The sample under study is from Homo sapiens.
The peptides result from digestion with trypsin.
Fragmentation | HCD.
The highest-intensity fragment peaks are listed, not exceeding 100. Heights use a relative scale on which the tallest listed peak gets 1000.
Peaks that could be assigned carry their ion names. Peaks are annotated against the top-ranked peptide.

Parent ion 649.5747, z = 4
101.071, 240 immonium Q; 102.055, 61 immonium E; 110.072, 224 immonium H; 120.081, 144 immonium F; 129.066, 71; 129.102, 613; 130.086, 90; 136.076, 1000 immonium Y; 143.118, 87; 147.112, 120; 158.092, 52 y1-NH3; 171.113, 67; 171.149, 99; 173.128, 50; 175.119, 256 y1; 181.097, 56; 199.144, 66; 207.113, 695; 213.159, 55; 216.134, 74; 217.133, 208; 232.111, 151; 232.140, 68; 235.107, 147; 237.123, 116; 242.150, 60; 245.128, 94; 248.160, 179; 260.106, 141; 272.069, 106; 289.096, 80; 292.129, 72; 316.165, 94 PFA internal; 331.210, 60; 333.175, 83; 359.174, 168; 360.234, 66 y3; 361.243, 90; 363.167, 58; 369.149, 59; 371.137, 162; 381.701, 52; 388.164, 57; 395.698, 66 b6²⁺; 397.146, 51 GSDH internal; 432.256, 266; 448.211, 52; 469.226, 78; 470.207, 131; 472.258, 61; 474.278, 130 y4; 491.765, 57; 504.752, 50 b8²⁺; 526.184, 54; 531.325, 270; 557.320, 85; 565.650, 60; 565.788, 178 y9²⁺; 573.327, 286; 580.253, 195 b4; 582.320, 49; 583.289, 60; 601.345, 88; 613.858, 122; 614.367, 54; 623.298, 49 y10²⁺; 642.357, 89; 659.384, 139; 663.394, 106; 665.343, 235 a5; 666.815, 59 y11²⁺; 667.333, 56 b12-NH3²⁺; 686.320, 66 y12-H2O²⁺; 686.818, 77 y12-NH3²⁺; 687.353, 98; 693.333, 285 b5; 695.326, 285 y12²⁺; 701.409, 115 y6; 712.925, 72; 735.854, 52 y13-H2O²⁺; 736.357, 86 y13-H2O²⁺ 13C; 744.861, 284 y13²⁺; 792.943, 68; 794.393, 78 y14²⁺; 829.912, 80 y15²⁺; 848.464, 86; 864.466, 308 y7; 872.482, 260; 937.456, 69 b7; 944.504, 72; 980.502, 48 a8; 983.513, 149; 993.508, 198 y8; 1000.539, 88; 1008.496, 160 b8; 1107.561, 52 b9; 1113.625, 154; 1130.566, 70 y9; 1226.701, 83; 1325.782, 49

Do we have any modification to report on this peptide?
Yes. To report: oxidation on M4.

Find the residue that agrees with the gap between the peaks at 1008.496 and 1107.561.
The spacing of 99.065 matches valine (V), whose residue mass is 99.068.

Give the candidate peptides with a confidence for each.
{"FREM(ox)IPFAVVGSDHEYQVNGKR": 0.99}

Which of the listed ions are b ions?
b4, b5, b6, b7, b8 and b9.

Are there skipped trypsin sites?
2, on the C-terminal side of R2 and K21.

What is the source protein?
Septin-9 (SEPTIN9, Q9UHD8), residues 491 to 512.